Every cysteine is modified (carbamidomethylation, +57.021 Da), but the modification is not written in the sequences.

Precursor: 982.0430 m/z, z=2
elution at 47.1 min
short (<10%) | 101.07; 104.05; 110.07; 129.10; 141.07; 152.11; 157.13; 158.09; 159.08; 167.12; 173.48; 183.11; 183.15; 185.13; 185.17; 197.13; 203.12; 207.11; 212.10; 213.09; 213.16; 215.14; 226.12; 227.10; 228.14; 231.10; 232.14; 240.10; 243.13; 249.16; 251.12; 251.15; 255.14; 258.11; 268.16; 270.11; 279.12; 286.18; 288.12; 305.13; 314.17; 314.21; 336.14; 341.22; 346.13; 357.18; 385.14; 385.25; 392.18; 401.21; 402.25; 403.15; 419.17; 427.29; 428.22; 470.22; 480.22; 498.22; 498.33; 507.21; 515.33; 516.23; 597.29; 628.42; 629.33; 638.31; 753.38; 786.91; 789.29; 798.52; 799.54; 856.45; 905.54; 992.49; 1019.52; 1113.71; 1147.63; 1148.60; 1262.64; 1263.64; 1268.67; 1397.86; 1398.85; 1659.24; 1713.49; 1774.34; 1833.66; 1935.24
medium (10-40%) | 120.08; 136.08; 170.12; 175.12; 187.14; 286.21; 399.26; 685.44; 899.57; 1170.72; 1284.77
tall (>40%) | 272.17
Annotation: 175.12 -> y1 | 232.14 -> y2 | 402.25 -> y4 | 515.33 -> y5 | 628.42 -> y6 | 685.44 -> y7 | 798.52 -> y8 | 899.57 -> y9 | 1113.71 -> y10 | 1170.72 -> y11 | 1284.77 -> y12 | 1397.86 -> y13 | 279.12 -> b2 | 336.14 -> b3 | 158.09 -> y1-NH3 | 251.12 -> a2 | 228.14 -> internal GLG | 270.11 -> internal GTE-H2O | 288.12 -> internal GTE | 341.22 -> internal GILG | 357.18 -> internal ELN | 385.25 -> internal TLGI | 401.21 -> internal GTEL | 104.05 -> M immonium | 120.08 -> F immonium
Peptide matches:
- FMGTELNGK[hydroxyisobutyryl]TLGILGLGR (90%)
Molecular formula: C87H147N23O26S
Intensity explained: 30%
Bonds covered: 14 of 17
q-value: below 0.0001
Measured neutral mass: 1962.071 Da
Order not shown by the fragments: F1-M2, T4-E5, G15-L16

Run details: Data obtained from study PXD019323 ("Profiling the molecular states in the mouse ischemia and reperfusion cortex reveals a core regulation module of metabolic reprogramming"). Biological source: Mus musculus. The sample was digested using trypsin. Which instrument and fragmentation? Q Exactive Plus and HCD.